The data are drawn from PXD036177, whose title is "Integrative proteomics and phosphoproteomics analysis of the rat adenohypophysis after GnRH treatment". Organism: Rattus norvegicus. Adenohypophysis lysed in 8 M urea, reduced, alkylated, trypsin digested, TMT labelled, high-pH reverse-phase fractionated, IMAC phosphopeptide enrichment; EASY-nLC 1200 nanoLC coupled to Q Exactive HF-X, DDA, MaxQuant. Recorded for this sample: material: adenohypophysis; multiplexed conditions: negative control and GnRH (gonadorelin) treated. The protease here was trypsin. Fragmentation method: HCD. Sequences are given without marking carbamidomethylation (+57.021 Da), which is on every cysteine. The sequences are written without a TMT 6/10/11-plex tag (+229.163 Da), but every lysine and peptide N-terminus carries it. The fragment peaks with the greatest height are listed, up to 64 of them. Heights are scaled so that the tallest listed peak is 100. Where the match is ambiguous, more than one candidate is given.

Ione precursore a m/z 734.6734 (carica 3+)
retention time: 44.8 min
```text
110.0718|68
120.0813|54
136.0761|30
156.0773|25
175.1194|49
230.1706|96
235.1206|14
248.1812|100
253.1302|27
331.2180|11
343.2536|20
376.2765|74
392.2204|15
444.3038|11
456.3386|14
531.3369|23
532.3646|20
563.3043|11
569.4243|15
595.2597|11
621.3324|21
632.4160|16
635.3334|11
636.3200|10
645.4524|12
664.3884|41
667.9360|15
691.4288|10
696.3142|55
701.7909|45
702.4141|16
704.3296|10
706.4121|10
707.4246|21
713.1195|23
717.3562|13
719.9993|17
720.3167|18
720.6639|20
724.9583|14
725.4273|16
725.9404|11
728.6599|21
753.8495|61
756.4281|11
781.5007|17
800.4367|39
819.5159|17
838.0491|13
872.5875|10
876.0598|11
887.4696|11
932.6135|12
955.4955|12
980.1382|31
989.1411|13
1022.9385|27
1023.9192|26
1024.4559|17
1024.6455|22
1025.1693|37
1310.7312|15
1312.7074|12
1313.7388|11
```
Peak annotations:
  175.1194 y1 +R
  696.3142 y5
  701.7909 y11++
  331.2180 b1 +T
  444.3038 b2 +L
  531.3369 b3 +S
  800.4367 b6 +PGD
  887.4696 b7 +S
  120.0813 imm. F
  136.0761 imm. Y
  230.1706 whole tag
Leading candidate: TLSPGDSFSTFDTPYCR with a sodium ion in place of a proton (+21.982 Da) (unlocalised)
Match confidence: 0.90
Next best: none found
Measured neutral mass: 2200.998 Da